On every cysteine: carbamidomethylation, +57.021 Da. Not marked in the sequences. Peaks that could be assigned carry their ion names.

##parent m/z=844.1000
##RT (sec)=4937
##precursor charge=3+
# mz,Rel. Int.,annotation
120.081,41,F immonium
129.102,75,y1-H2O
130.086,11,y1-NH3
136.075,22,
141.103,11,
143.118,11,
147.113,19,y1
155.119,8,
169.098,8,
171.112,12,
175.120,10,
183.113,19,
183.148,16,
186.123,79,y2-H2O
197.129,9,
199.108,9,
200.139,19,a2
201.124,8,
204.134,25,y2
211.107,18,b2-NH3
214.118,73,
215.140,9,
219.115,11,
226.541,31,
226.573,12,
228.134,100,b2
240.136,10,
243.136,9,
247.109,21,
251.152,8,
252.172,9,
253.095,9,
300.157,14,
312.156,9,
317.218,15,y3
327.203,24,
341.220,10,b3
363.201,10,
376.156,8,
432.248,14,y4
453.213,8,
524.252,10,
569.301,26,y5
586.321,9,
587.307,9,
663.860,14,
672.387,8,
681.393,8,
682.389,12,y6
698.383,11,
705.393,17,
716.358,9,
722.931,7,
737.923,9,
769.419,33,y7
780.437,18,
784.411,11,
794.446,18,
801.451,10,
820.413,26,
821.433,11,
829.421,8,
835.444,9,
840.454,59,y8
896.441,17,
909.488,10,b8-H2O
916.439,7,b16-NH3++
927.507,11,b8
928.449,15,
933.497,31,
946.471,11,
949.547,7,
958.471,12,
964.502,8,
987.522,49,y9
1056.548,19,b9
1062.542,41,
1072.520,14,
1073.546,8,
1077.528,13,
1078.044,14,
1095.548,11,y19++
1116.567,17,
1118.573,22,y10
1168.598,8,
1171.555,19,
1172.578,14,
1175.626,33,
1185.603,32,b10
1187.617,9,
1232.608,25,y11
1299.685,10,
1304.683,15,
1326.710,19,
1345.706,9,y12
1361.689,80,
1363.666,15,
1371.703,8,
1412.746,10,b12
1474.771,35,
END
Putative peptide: LNLSEEKIEEINMFASLHDIGK (almost certain)
Calculated mass: 2529.2785 Da | Intensity explained: 41% | Protein match: Response regulator containing a CheY-like receiver domain and an HD-GYP domain (Ferpe_1882, H9UEI8) | Position in protein: 418-439 | Precursor neutral mass: 2529.278 Da

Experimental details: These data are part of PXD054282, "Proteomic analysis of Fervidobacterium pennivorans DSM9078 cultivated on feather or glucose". The specimen is from Fervidobacterium pennivorans DSM 9078. The peptides result from digestion with trypsin. For these measurements the instrument was Orbitrap Exploris 480.